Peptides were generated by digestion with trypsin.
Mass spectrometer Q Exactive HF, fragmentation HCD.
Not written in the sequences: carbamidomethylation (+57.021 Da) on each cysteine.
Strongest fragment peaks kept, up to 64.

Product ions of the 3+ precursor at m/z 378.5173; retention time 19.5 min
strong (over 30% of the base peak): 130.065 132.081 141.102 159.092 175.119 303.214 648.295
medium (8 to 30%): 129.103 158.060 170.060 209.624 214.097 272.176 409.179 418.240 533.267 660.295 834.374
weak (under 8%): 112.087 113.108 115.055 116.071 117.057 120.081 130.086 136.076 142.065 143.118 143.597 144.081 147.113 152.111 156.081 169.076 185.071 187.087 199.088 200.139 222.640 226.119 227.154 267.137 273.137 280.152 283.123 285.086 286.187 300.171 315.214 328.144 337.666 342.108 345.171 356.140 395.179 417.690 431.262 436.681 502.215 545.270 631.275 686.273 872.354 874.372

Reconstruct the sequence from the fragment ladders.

Precursor (3+) at m/z 378.5173: neutral mass 1132.530 Da.

With water plus a proton (19.018) as the starting point, the y ladder from the C-terminus reads:
y1 175.119: +156.101 = R
y2 303.214: +128.095 = K
y3 418.240: +115.026 = D
y4 533.267: +115.027 = D
y5 648.295: +115.028 = D
y6 834.374: +186.079 = W
Delta mass, final y ion to intact peptide (MH+): 299.16 = a gap that could be L/I + W

That gives [gap 299.16]WDDDKR; these steps do not settle the rest.

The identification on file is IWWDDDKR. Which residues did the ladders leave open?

299.16 Da is IW, whose residues add up to 299.163.
Total: 1132.530 Da calculated, 1132.530 Da from the precursor.

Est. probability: 98%
Annotated peaks:
- imm(R-NH3), 112.087
- y(2)-NH3++, 143.597
- y(2)++, 152.111
- imm(W), 159.092
- y(1), 175.119
- y(3)++, 209.624
- y(4)++, 267.137
- a(2), 272.176
- y(2)-NH3, 286.187
- b(2), 300.171
- y(2), 303.214
- y(6)-NH3++, 409.179
- y(6)++, 417.690
- y(3), 418.240
- y(7)-NH3++, 502.215
- y(4), 533.267
- y(5), 648.295
- y(6), 834.374